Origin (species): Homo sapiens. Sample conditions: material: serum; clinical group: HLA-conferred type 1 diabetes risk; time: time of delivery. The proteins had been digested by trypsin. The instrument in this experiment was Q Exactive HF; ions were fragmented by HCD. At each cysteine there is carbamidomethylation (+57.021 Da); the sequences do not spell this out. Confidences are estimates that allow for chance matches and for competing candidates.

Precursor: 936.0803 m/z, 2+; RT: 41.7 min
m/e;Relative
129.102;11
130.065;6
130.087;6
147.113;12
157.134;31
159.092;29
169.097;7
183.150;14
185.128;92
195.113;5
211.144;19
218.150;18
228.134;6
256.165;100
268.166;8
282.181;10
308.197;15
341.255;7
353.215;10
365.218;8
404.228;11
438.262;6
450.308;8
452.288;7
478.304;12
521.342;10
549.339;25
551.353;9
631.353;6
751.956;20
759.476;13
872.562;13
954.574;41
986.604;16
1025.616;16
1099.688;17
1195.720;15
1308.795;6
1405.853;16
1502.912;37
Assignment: ALALPPLGLAPLLNLWAK 99%
Calculated mass: 1870.1444 Da | Bond coverage: 12 of 17 | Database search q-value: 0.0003 | Protein: Sex hormone-binding globulin (SHBG, P04278) | Protein positions: 325-342 | Organism: Homo sapiens
Assigned peaks:
y1: 147.113
y2: 218.150
y3: 404.228
y5: 631.353
y8: 954.574
y9: 1025.616
y11: 1195.720
y12: 1308.795
y13: 1405.853
y14: 1502.912
y14^2: 751.956
b2: 185.128
b3: 256.165
y1-18: 129.102
y1-17: 130.087
a2: 157.134
internal-AP: 169.097
internal-LP-28: 183.150
internal-PP: 195.113
internal-LP: 211.144
internal-LN: 228.134
internal-PLG: 268.166
internal-ALP: 282.181
internal-LPP: 308.197
internal-PPLG: 365.218
internal-PLGLA: 452.288
internal-PPLGL: 478.304
internal-PPLGLA: 549.339
internal-PLLNL: 551.353
imm. W: 159.092